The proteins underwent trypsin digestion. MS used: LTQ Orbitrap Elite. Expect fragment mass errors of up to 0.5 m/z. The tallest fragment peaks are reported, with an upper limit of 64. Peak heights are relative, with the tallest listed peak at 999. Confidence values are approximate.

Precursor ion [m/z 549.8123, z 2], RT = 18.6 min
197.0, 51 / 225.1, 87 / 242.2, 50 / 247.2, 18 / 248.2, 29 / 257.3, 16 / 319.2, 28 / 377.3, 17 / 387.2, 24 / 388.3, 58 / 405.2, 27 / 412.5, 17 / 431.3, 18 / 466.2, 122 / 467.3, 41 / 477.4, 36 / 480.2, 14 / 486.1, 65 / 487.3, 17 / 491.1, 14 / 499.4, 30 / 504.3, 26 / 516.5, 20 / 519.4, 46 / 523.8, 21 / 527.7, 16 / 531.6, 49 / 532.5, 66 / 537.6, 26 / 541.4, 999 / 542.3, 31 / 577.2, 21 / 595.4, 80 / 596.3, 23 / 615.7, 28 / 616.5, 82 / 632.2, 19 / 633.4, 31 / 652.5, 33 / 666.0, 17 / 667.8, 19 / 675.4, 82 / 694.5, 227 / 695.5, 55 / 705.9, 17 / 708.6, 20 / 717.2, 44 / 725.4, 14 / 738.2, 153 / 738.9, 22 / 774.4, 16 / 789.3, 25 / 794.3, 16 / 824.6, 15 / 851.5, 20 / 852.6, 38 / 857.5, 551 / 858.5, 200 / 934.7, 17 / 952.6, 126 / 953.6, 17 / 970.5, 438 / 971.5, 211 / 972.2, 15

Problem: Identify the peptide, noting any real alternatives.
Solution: KLYVEFATK
ID confidence: confident, 99%

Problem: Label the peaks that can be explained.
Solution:
y2	248.2
y3	319.2
y4	466.2
y5	595.4
y6	694.5
y7	857.5
y8	970.5
b2	242.2
b3	405.2
b4	504.3
b5	633.4
b7	851.5
b8	952.6
b2-NH3	225.1
b3-H2O	387.2
b3-NH3	388.3
b5-NH3	616.5
y4 isotope	467.3
y5 isotope	596.3
y6 isotope	695.5
y7 isotope	858.5
y8 isotope	971.5

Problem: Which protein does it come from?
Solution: TRUD domain-containing protein (Tb11.02.3800, Q385G9), residues 475 to 483.

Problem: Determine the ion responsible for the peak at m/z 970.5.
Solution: m/z 970.5 is assigned as y8, that is, the last 8 residues (LYVEFATK), charge 1+.

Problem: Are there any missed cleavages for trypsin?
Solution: The chain stayed uncut after K1, which makes 1.